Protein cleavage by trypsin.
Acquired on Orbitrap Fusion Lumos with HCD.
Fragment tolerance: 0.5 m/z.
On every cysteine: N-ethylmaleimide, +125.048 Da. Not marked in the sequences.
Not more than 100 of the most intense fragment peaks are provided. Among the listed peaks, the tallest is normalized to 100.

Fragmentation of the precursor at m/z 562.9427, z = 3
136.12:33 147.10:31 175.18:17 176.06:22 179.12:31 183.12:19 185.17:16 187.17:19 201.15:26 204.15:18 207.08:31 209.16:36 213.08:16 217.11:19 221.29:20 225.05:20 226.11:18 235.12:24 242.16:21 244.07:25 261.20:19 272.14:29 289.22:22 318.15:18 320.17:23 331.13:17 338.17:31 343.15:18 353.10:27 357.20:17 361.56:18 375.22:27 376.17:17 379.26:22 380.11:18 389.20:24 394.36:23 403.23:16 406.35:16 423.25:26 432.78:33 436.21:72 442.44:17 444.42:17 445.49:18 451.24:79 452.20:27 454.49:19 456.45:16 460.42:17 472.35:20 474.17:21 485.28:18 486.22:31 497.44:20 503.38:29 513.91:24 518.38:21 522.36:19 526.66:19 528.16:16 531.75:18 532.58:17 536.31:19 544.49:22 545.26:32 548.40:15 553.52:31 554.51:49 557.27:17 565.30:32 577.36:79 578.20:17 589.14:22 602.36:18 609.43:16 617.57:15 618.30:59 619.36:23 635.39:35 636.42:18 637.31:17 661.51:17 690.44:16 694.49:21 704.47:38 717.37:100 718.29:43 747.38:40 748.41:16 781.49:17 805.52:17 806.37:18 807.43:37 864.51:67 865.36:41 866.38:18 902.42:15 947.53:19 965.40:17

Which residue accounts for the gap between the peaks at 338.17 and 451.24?
The match is leucine or isoleucine (L/I): gap 113.07, residue mass 113.08.

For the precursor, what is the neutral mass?
M = (m/z − 1.00728) × 3 = 1685.806 Da.

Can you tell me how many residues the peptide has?
Its length is 14 residues.

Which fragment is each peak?
147.10 -> y1 +K, 375.22 -> y2 +C, 503.38 -> y3 +Q, 618.30 -> y4 +D, 717.37 -> y5 +V, 864.51 -> y6 +F, 432.78 -> y6^2, 965.40 -> y7 +T, 209.16 -> b2 +HA, 338.17 -> b3 +E, 451.24 -> b4 +L, 635.39 -> b6 +IA, 357.20 -> y2-H2O, 485.28 -> y3-H2O, 320.17 -> b3-H2O, 486.22 -> b9^2 or y3-NH3, 452.20 -> b4 isotope, 619.36 -> y4 isotope, 636.42 -> b6 isotope, 718.29 -> y5 isotope, 865.36 -> y6 isotope

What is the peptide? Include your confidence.
HAELIASTFVDQCK
Assignment confidence: firm
Other candidates: none close

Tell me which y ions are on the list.
y1, y2, y3, y4, y5, y6 and y7.

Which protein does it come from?
Ataxin-10 (ATXN10, Q9UBB4, Homo sapiens), residues 271 to 284.

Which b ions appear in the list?
b2, b3, b4 and b6.

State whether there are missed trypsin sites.
None were missed.